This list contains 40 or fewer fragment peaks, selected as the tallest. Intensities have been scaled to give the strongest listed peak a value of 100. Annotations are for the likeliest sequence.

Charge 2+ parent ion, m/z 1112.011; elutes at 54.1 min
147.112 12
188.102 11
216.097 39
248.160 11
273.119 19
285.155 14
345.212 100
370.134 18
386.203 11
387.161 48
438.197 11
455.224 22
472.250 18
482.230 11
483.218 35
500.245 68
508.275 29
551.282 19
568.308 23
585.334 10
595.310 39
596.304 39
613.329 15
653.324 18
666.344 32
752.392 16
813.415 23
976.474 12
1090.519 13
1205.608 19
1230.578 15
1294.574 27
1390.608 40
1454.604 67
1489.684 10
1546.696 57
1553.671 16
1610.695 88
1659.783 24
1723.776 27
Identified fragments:
* 147.112 = y1
* 188.102 = a2
* 216.097 = b2
* 248.160 = y2
* 273.119 = b3
* 285.155 = internal GNL
* 345.212 = y3
* 370.134 = b4-NH3
* 386.203 = internal TGNL
* 387.161 = b4
* 472.250 = a5
* 482.230 = b5-H2O
* 483.218 = b5-NH3
* 500.245 = b5
* 508.275 = y4
* 585.334 = a6
* 595.310 = y5
* 596.304 = b6-NH3
* 613.329 = b6
* 653.324 = b7-NH3
* 666.344 = y6
* 752.392 = b8-NH3
* 813.415 = y7
* 976.474 = y8
* 1090.519 = y9
* 1230.578 = y11-CH4SO
* 1294.574 = y11
* 1390.608 = y12-CH4SO
* 1454.604 = y12
* 1489.684 = y13-CH4SO
* 1546.696 = y14-CH4SO
* 1553.671 = y13
* 1610.695 = y14
* 1659.783 = y15-CH4SO
* 1723.776 = y15
Putative peptide: NTGNLLGVC(+57.02)GM(+15.99)NYFASYPTK (99%)
PTMs: carbamidomethylation on C9 and oxidation on M11 | Cleavages seen: 17 of 19 | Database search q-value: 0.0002

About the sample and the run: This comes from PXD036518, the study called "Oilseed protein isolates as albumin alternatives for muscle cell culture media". The study tests bulk oilseed protein isolates from rapeseed, cottonseed and soybean as cheap replacements for recombinant albumin in serum-free media for bovine muscle stem cells. The isolates were characterized by shotgun proteomics to relate their protein composition to their function in culture. Experimental condition: organism: Glycine max; material: soybean protein isolate; extract: alkaline extraction, acid precipitation, soluble at pH 7.2, ultrafiltration 3 kDa. The enzyme used for digestion was trypsin. MS instrument: Orbitrap Exploris 480 | fragmentation: HCD.